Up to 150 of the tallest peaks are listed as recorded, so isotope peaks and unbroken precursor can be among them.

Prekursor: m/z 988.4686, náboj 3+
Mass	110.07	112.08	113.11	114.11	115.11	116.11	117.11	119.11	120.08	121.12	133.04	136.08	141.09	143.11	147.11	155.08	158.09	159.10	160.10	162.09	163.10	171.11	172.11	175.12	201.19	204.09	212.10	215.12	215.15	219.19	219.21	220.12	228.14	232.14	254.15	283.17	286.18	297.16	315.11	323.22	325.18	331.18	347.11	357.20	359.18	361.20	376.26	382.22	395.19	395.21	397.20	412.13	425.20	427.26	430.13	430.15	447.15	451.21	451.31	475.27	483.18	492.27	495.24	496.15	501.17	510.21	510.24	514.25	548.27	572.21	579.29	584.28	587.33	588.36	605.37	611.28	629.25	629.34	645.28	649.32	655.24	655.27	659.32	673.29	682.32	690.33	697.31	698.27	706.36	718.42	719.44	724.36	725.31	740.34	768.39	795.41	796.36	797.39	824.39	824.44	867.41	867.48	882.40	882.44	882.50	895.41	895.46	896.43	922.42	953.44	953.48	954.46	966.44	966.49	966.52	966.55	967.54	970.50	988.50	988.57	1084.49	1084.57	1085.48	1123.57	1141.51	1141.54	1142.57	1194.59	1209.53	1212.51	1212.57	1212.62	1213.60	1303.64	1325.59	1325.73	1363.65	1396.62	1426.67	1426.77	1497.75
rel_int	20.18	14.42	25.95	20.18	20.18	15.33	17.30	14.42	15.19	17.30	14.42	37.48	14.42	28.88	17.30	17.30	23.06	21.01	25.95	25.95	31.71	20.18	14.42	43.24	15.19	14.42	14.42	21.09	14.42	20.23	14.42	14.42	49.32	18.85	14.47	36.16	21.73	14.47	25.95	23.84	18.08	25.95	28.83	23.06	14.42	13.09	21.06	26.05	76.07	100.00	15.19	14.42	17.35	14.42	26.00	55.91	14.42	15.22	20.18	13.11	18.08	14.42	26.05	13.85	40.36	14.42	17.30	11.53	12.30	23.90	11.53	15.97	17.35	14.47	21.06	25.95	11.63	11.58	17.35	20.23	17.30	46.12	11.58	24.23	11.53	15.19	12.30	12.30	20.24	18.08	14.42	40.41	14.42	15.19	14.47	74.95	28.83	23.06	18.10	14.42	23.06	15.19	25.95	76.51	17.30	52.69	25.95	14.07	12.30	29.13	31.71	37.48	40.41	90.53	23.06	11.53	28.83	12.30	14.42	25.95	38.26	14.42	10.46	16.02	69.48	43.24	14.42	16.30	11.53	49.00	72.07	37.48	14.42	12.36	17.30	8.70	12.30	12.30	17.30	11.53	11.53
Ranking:
* VAGMISQHAAPGC(+57.02)DAATIAGMASALTDYGR (confidence 0.99)
Mods: carbamidomethylation on C13
Formula: C123H199N37O42S3
Monoisotopic mass: 2962.3735 Da
Precursor mass error: +3.5 ppm
Backbone bonds with an ion: 18 of 29
Source protein: 17kDa alpha-amylase/trypsin inhibitor 2 (Os07g0216700, Q7X8H9)
Location: 111-140
Species: Oryza sativa
Measured neutral mass: 2962.384 Da
Order taken from the database: V1-G3, I5-H8, P11-G12, C13-A15, A16-I18, D27-Y28
Peak labels: 113.11 tag reporter | 114.11 tag reporter | 115.11 tag reporter | 116.11 tag reporter | 117.11 tag reporter | 119.11 tag reporter | 121.12 tag reporter | 133.04 imm(C(cam)) | 136.08 imm(Y) | 175.12 y1+ | 215.12 y2-NH3+ | 228.14 b3+ | 232.14 y2+ | 286.18 int(ATI) | 297.16 int(AAPG) | 331.18 a4+ | 359.18 b4+ | 510.24 y4+ | 611.28 y5+ | 706.36 y6-H2O+ | 724.36 y6+ | 725.31 b15-NH3++ | 795.41 y7+ | 824.39 b8+ | 867.41 b18-H2O++ | 882.44 y8+ | 895.46 b9+ | 922.42 y18++ | 953.48 y9+ | 966.49 b10+ | 1084.49 y10+ | 1085.48 y10+ isotope | 1141.54 y11+ | 1212.57 y12+ | 1497.75 y15+

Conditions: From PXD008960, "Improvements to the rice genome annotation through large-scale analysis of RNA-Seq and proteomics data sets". Origin (species): Oryza sativa. Digest: trypsin.